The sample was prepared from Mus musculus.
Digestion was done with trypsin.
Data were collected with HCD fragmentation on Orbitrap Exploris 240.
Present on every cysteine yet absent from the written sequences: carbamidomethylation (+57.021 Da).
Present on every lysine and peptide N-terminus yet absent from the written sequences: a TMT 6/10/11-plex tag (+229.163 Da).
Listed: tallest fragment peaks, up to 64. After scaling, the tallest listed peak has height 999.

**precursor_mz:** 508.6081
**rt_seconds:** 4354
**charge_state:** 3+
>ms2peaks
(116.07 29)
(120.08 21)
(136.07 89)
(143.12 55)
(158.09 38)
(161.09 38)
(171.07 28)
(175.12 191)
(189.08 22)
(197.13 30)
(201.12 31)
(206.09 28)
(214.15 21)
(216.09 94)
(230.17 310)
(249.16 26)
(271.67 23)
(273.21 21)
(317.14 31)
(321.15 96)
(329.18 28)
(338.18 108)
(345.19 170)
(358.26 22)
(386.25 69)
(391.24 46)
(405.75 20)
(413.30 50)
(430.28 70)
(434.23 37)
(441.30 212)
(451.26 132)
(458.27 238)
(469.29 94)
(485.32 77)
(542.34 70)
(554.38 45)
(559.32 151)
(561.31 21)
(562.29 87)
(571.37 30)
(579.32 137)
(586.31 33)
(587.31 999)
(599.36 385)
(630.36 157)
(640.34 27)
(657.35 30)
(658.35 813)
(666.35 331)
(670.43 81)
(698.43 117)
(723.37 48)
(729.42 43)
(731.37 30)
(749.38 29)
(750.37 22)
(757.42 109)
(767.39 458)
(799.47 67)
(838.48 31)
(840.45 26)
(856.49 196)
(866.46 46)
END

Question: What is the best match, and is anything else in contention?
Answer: DLEAVTSQLYR
P(correct): 99%

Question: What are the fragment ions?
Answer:
y1	175.12
y2	338.18
y3	451.26
y4	579.32
y5	666.35
y6	767.39
y7	866.46
b1	345.19
b2	458.27
b3	587.31
b4	658.35
b5	757.42
y1-NH3	158.09
y2-NH3	321.15
y3-NH3	434.23
y4-H2O	561.31
y4-NH3	562.29
y6-H2O	749.38
y6-NH3	750.37
b4-H2O	640.34
b6-H2O	840.45
a2	430.28
a3	559.32
a4	630.36
a5	729.42
int TS-CO	161.09
int TS-H2O	171.07
int TS	189.08
int VT	201.12
int SQ	216.09
int TSQ	317.14
int SQL	329.18
immonium Y	136.07
intact tag	230.17

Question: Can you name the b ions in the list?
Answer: b1, b2, b3, b4 and b5.

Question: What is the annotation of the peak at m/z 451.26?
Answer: Assignment for m/z 451.26: y3, i.e. the last 3 residues (LYR), charge 1+.

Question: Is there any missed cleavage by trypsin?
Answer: Zero missed sites.

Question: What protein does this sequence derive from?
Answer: Coiled-coil domain-containing protein 167 (Ccdc167, Q9D162), residues 28 to 38.